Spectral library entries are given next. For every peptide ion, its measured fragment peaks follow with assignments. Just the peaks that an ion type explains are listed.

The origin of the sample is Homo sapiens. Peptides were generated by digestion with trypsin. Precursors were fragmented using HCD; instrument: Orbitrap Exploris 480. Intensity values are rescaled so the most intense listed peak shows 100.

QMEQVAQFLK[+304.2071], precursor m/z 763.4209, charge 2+
> 120.080  23 imm. F
> 200.103  8 int(AQ)
> 232.111  11 a2
> 240.097  28 int(EQ-H2O)
> 242.095  15 b2-H2O
> 243.079  18 b2-NH3
> 258.108  27 int(EQ)
> 260.106  16 b2
> 305.214  40 whole tag
> 371.138  17 b3-H2O
> 372.121  22 b3-NH3
> 389.148  34 b3
> 451.319  100 y1
> 499.196  20 b4-H2O
> 500.177  18 b4-NH3
> 564.402  57 y2
> 599.245  11 b5-NH3
> 711.471  48 y3
> 822.505  13 y4-NH3
> 839.529  19 y4
> 910.566  38 y5
> 911.569  42 y5 isotope
> 1009.638  11 y6
Assignment confidence: confident, 99%